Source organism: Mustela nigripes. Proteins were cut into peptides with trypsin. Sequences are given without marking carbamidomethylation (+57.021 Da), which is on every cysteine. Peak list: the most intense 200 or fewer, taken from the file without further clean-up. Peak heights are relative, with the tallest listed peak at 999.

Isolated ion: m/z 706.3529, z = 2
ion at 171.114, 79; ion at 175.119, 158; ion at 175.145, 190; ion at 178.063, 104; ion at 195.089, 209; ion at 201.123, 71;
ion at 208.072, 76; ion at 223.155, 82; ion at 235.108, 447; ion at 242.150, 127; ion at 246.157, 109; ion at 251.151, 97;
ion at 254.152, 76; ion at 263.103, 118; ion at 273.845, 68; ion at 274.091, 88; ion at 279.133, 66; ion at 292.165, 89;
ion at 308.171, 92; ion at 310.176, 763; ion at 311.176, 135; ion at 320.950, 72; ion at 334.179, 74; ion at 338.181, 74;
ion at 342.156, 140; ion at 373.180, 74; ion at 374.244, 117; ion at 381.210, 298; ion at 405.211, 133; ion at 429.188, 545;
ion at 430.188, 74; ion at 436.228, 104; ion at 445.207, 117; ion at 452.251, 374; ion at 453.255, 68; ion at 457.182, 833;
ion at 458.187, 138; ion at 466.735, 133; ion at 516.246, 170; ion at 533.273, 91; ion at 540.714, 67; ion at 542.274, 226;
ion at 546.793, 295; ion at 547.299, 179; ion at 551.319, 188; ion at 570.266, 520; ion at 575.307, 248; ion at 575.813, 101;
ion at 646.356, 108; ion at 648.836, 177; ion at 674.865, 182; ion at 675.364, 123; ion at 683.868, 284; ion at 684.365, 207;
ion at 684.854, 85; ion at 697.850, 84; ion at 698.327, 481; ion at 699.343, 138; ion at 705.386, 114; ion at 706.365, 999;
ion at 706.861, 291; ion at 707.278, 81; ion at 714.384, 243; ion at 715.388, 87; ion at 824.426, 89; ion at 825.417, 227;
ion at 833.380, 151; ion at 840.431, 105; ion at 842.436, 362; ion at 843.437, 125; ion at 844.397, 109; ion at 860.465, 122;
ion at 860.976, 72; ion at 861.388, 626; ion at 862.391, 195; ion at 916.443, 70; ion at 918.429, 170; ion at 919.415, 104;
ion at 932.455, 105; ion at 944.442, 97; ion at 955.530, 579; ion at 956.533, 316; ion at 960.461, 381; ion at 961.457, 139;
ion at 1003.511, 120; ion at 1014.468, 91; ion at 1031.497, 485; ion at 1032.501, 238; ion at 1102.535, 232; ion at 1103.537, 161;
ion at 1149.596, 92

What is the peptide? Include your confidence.
DFGHIQYVAAYK
Est. probability: 99%

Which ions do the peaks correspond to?
* 171.114 = int(VA)
* 195.089 = int(GH)
* 223.155 = int(HI-CO)
* 235.108 = a2
* 242.150 = int(IQ)
* 251.151 = int(HI)
* 263.103 = b2
* 292.165 = y2-H2O
* 308.171 = int(GHI)
* 310.176 = y2
* 311.176 = y2 M+1
* 342.156 = int(FGH)
* 381.210 = y3
* 405.211 = int(IQY)
* 429.188 = a4
* 430.188 = a4 M+1
* 436.228 = int(GHIQ)
* 452.251 = y4
* 453.255 = y4 M+1
* 457.182 = b4
* 458.187 = b4 M+1
* 516.246 = b9^2+
* 542.274 = a5
* 546.793 = y9^2+
* 547.299 = y9^2+ M+1
* 551.319 = y5
* 570.266 = b5
* 575.307 = y10^2+
* 575.813 = y10^2+ M+1
* 648.836 = y11^2+
* 697.850 = parent-NH3^2+
* 698.327 = b6
* 714.384 = y6
* 715.388 = y6 M+1
* 825.417 = y7-NH3
* 842.436 = y7
* 843.437 = y7 M+1
* 861.388 = b7
* 862.391 = b7 M+1
* 955.530 = y8
* 956.533 = y8 M+1
* 960.461 = b8
* 961.457 = b8 M+1
* 1014.468 = b9-NH3
* 1031.497 = b9
* 1032.501 = b9 M+1
* 1102.535 = b10
* 1103.537 = b10 M+1
* 1149.596 = y10

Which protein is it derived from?
Lactadherin (MFGE8, M3YWJ1, Mustela putorius), residues 392 to 403 (shared; other genes: 1).

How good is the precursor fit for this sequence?
That is an error of -1.4 ppm, since the calculated m/z is 706.3539.